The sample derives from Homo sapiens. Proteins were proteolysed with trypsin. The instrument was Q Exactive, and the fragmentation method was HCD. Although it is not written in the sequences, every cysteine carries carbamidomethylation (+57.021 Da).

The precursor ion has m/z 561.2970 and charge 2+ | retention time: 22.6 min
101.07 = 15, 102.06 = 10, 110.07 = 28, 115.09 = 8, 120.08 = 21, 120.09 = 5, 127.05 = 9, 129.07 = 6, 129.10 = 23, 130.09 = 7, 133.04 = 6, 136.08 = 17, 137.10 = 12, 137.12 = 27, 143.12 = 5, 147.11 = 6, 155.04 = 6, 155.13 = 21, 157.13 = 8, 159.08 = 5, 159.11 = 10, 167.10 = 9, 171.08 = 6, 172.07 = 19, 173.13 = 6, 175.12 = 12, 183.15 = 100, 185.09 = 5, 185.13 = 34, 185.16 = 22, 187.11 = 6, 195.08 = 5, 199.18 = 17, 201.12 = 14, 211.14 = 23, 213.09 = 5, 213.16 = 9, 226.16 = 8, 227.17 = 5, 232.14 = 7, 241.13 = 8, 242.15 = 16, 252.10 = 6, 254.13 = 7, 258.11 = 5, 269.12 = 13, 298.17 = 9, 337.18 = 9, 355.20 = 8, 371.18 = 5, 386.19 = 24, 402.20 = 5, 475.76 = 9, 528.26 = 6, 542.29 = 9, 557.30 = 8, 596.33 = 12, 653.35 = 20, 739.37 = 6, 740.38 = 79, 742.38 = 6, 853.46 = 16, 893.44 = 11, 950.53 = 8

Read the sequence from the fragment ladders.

The neutral mass calculated from the precursor m/z 561.2970 and charge 2+ is 1120.579 Da.

From the C-terminus, the y series, with water plus one proton (19.018) as its origin:
y1 155.13: +136.11 = K(+8.01)
y2 226.16: +71.03 = A
y3 386.19: +160.03 = C(+57.02)
y5 596.33: +210.14 = possibly L/I + P (order not shown)
y6 653.35: +57.02 = G
y7 740.38: +87.03 = S
y8 853.46: +113.08 = L/I
y9 950.53: +97.07 = P
Gap from the last y ion to MH+: 171.06 = possibly G + N (order not shown)

b ions: N-terminus first, starting mass one proton (1.007):
b2 172.07: +171.06 = possibly G + N (order not shown)
b3 269.12: +97.05 = P

From these steps alone: (171.06 Da)PLSG(210.14 Da)CAK(+8). Any L could be I.

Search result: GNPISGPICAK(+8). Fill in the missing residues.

GN weighs 171.064, for the gap of 171.06.
PI weighs 210.137, for the gap of 210.14.
Whole peptide: calculated 1120.579 Da, measured 1120.579.

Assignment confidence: 99%
Marked peaks:
ion	m/z
imm. C(cam)	133.04
y1-H2O	137.12
b2-NH3	155.04
y1	155.13
b2	172.07
y2	226.16
a3	241.13
b3-NH3	252.10
b3	269.12
internal PIS	298.17
internal PISG	355.20
internal PIC	371.18
y3	386.19
y9^2	475.76
y5	596.33
y6	653.35
y7	740.38
y8	853.46
y9	950.53